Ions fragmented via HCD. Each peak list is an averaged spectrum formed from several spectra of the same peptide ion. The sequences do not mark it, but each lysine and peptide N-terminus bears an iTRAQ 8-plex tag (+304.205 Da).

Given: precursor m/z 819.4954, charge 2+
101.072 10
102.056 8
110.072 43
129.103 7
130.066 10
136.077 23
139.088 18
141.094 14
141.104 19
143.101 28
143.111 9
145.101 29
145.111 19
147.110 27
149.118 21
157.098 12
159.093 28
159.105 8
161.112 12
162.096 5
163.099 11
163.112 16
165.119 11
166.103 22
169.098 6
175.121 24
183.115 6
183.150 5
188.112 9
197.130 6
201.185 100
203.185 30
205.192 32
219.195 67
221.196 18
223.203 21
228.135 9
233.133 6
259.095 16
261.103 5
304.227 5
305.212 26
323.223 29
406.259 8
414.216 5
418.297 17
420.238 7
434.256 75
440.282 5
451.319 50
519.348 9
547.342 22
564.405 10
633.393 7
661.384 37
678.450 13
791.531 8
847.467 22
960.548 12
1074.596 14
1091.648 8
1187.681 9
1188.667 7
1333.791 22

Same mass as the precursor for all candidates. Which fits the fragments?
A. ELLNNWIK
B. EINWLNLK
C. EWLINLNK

B, sequence EINWLNLK.

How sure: 99%
Assigned peaks:
mz,ion
102.056,imm. E
159.093,imm. W
305.212,intact tag
406.259,a1
414.216,internal INW
434.256,b1
451.319,y1
519.348,a2
547.342,b2
564.405,y2
633.393,a3
661.384,b3
678.450,y3
791.531,y4
847.467,b4
960.548,b5
1074.596,b6
1091.648,y6
1187.681,b7
1188.667,b7 iso1